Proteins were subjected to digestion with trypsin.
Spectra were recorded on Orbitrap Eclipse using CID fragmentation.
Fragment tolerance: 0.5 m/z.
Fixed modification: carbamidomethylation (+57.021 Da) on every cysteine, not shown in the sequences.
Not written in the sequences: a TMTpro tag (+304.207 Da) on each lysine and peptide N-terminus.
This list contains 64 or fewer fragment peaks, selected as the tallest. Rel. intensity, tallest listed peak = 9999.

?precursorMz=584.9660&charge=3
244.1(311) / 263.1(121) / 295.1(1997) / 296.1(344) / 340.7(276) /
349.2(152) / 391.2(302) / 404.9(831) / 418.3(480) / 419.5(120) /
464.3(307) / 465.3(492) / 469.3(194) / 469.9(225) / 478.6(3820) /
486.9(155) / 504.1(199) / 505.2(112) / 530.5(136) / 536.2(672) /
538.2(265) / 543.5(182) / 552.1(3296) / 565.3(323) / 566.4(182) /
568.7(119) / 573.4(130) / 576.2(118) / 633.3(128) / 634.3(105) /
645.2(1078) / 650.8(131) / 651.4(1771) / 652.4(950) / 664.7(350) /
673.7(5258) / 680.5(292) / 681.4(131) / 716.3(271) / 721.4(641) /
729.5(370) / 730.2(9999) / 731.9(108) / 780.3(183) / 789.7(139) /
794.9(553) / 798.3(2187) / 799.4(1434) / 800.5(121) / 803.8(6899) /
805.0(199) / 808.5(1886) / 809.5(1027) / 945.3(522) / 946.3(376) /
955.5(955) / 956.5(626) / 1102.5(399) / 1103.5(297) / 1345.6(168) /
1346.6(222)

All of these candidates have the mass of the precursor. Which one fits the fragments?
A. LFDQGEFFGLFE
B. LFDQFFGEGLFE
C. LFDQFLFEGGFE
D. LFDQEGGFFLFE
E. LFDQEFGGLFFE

B fits best. Matched b and y fragment ions: 8 for A, 12 for B, 9 for C, 7 for D and 6 for E.

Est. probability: 0.99
Ions assigned: 295.1 is y2; 340.7 is b3(2+); 404.9 is b4(2+); 418.3 is b1; 419.5 is b1 13C; 464.3 is y8-H2O(2+); 465.3 is y4; 478.6 is b5(2+); 552.1 is b6(2+); 565.3 is b2; 645.2 is b8(2+); 651.4 is y6; 673.7 is b9(2+); 680.5 is b3; 681.4 is b3 13C; 730.2 is b10(2+); 798.3 is y7; 799.4 is y7 13C; 803.8 is b11(2+); 808.5 is b4; 809.5 is b4 13C; 945.3 is y8; 946.3 is y8 13C; 955.5 is b5; 956.5 is b5 13C; 1102.5 is b6; 1103.5 is b6 13C